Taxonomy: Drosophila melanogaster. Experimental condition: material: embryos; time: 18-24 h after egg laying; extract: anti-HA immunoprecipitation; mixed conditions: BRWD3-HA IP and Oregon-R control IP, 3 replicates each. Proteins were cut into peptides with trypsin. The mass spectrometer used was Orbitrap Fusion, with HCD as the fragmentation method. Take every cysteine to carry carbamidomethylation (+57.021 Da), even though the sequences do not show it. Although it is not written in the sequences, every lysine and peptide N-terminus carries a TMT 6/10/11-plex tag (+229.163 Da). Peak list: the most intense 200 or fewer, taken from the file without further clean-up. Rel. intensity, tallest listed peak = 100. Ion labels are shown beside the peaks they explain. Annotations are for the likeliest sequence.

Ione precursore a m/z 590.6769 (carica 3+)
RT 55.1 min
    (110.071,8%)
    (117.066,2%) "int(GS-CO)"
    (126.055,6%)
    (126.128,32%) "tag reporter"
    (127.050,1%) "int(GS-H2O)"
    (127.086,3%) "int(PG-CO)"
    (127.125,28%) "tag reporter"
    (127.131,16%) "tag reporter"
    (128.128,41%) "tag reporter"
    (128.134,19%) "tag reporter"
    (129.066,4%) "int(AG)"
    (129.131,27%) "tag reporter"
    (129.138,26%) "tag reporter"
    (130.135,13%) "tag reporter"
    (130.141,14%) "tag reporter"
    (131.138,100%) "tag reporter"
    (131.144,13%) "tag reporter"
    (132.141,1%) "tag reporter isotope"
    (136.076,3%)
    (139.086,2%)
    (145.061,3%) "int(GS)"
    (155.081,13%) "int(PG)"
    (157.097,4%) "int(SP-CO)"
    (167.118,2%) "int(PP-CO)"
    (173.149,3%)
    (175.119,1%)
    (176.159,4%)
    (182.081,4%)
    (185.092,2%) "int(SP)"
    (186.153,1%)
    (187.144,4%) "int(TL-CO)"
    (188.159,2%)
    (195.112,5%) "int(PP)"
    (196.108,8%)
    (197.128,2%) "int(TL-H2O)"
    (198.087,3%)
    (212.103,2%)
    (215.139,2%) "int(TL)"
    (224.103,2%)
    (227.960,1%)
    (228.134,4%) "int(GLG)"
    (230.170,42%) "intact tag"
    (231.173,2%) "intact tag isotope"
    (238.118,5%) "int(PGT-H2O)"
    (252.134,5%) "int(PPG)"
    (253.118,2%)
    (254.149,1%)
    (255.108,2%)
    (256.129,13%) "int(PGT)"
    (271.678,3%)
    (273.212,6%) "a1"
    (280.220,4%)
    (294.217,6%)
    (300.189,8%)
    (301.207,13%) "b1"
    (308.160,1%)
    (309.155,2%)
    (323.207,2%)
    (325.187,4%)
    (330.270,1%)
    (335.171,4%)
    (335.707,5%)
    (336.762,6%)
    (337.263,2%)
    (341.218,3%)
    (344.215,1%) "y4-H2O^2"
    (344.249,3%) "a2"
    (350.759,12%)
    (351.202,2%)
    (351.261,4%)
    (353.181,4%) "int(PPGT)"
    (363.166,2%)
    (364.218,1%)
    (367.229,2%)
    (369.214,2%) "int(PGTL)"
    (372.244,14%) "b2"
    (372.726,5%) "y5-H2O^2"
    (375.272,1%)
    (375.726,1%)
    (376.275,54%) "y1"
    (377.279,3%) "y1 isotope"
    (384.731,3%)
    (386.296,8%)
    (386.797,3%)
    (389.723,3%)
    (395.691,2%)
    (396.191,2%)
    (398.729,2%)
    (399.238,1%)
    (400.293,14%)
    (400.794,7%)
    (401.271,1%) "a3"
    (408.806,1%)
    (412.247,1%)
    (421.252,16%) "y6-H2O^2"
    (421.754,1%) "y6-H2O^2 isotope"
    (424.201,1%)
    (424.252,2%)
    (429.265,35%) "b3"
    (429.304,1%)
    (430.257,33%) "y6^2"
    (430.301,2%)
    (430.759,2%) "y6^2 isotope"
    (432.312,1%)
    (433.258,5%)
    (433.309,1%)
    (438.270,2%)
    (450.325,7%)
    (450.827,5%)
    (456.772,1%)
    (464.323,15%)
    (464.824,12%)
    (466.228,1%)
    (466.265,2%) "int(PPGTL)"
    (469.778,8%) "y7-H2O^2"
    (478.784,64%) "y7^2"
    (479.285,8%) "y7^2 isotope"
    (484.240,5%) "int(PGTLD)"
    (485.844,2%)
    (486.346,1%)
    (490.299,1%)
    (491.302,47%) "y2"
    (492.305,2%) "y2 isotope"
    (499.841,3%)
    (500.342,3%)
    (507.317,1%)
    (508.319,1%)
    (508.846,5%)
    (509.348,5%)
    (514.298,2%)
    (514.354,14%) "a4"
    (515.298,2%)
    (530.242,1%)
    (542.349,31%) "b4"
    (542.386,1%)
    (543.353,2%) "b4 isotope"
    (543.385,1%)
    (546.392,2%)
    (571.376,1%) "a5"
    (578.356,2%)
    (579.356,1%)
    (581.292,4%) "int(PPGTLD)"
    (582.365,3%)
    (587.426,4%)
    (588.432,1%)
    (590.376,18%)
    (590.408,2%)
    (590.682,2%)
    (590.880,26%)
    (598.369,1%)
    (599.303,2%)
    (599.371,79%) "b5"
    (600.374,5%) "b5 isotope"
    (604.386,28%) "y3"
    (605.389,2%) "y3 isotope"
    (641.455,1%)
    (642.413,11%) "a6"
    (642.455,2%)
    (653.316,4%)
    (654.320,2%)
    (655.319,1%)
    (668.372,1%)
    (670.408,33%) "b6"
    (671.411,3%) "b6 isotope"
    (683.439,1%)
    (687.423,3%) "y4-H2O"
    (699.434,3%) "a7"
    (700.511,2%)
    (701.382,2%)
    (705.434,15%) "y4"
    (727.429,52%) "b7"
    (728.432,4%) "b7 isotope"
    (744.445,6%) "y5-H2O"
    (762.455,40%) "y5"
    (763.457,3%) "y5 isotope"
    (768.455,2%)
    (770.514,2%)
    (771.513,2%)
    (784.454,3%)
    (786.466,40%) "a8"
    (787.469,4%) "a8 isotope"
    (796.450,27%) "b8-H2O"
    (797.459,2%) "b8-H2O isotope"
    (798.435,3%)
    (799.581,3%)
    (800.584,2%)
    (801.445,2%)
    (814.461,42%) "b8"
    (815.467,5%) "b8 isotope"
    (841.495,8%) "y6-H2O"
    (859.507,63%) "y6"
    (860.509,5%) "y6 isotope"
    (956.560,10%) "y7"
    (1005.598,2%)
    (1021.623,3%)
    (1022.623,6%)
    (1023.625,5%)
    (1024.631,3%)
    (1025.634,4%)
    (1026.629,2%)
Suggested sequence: AAGLGAGSPPGTLDK [high]
PTMs: only the fixed ones; Bond coverage: 14 of 14; Precursor neutral mass: 1769.009 Da; Order not shown by the fragments: none